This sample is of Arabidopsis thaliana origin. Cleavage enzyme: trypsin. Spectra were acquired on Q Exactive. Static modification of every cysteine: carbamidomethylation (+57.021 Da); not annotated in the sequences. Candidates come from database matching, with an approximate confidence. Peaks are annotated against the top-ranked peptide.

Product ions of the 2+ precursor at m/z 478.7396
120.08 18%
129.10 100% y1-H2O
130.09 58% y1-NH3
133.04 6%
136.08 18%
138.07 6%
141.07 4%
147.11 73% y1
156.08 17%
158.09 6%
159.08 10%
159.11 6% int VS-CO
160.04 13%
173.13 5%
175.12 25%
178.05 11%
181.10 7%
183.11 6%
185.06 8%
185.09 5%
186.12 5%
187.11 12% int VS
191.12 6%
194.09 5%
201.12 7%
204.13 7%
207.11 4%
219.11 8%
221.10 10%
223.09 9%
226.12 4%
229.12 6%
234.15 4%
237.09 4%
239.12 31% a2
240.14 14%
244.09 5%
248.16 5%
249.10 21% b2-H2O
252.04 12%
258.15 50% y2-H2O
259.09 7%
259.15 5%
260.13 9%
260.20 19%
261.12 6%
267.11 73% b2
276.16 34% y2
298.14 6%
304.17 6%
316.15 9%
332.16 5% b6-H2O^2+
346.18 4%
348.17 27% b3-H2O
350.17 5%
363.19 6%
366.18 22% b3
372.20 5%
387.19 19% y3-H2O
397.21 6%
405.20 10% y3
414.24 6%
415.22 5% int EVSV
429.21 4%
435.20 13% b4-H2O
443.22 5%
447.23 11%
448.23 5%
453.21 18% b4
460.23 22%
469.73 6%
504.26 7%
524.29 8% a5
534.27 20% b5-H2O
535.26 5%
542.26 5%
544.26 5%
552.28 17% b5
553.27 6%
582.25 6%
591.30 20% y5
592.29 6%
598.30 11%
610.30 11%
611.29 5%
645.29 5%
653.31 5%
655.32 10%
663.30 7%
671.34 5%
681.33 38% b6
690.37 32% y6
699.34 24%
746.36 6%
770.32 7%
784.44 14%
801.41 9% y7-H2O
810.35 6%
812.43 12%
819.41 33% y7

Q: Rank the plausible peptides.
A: HEVSVEEK
Certainty: high

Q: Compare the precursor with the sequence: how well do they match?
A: Taking 478.7378 as the calculated m/z, the error equals +3.7 ppm.

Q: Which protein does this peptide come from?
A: Similarity to heat shock protein (Q9FND5), residues 2680 to 2687 (not unique: other genes encoding it, 6).

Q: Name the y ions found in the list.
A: y1, y2, y3, y5, y6 and y7.

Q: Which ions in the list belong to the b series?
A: b2, b3, b4, b5 and b6.